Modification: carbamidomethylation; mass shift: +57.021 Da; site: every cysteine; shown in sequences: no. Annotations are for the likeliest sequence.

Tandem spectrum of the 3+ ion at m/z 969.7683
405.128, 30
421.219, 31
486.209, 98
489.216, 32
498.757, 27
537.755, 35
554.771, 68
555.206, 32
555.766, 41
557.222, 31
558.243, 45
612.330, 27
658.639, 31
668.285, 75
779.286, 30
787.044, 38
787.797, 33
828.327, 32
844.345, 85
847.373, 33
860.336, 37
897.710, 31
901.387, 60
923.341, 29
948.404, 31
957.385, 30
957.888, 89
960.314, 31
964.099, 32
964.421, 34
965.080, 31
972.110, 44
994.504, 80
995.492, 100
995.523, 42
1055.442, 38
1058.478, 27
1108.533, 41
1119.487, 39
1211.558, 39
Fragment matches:
  486.21 y4
  994.50 y9
  1108.53 y10 +N
  554.77 y10²⁺
  555.21 b5
  668.29 b6 +L
  828.33 b7 +C
  1055.44 b9 +QV
  957.39 b16²⁺
  1119.49 b19²⁺ +PNL
  1211.56 b21²⁺ +LA
  948.40 b16-H2O²⁺
  964.10 precursor-NH3³⁺
Leading candidate: SHSENLCQVDCQDLLNPNLLAGIHC, 0.90
PTMs: only the fixed ones
Chemical formula: C119H191N37O42S3
Calculated monoisotopic mass: 2906.3109 Da
Precursor mass error: -9.6 ppm
Measured neutral mass: 2906.283 Da
Order not shown by the fragments: S1-N5, Q8-V9, D10-L15, P17-L19, L20-A21, G22-C25

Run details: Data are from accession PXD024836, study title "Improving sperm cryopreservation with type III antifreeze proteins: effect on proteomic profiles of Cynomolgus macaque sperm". Enzyme used for proteolysis: trypsin. Data were collected on timsTOF Pro.